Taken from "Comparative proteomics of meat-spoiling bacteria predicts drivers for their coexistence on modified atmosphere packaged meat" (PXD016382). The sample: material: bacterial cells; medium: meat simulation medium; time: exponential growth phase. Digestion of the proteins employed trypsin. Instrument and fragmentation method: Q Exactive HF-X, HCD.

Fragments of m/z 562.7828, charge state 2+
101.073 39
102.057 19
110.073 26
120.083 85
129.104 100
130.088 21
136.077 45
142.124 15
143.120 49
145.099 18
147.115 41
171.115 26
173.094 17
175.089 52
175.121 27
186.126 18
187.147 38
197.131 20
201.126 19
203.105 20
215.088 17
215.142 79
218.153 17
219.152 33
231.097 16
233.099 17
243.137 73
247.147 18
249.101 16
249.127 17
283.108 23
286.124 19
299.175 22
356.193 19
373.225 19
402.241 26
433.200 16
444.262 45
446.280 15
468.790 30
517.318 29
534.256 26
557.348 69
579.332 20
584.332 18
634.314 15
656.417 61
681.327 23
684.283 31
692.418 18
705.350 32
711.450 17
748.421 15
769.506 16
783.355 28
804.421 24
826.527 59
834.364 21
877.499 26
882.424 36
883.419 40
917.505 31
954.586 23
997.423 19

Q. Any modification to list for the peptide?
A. Yes, it carries carbamidomethylation on C6.

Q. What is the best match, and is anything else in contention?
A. IEVVFC[Carbamidomethyl]SDR
Certainty: very strong

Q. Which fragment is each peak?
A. 120.083 -> F immonium; 215.142 -> a2; 243.137 -> b2; 882.424 -> y7; 684.283 -> y5; 783.355 -> y6; 175.121 -> y1; 102.057 -> E immonium; 433.200 -> y7-NH3²⁺
Probably co-isolated: AVQGLVIAPTR (2+, m/z 562.85): 171.115 -> b2; 299.175 -> b3; 373.225 -> y3; 444.262 -> y4; 557.348 -> y5; 656.417 -> y6; 769.506 -> y7; 826.527 -> y8; 954.586 -> y9